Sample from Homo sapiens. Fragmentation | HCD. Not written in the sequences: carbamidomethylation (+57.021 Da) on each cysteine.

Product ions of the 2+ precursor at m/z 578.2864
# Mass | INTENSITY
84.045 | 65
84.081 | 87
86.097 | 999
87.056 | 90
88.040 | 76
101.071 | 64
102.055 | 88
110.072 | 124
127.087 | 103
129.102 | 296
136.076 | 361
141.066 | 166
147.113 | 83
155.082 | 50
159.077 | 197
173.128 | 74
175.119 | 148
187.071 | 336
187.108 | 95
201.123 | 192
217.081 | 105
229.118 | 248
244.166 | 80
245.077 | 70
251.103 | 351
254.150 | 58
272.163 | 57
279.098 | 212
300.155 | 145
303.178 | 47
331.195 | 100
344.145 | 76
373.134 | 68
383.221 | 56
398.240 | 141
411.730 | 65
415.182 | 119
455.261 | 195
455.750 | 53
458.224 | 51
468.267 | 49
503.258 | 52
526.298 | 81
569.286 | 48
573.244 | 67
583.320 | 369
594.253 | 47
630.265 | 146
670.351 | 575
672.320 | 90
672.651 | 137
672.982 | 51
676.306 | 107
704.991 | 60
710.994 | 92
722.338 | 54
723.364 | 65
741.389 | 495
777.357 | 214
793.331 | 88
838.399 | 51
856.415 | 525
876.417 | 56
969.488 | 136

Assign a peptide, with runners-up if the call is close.
1. ADLDASGAGPGPK 99%

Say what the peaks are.
- imm K-NH3, 84.081
- imm L/I, 86.097
- imm D, 88.040
- internal GP-CO, 127.087
- y1-H2O, 129.102
- y1, 147.113
- internal GP, 155.082
- a2, 159.077
- b2, 187.071
- internal DL-CO, 201.123
- internal DL, 229.118
- y2, 244.166
- a3, 272.163
- b3, 300.155
- internal DLD, 344.145
- y4, 398.240
- b4, 415.182
- y5, 455.261
- y6, 526.298
- parent-H2O^2, 569.286
- y7, 583.320
- y8, 670.351
- y9, 741.389
- y10-H2O, 838.399
- y10, 856.415

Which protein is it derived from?
Guanine nucleotide exchange factor VAV2 (VAV2, P52735), residues 578 to 590.

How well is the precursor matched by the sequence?
The m/z calculates to 578.2857, so the error is +1.3 ppm.

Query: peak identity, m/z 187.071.
Peak m/z 187.071 -> b2: the first 2 residues (AD), charge 1+.

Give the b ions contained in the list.
b2, b3 and b4.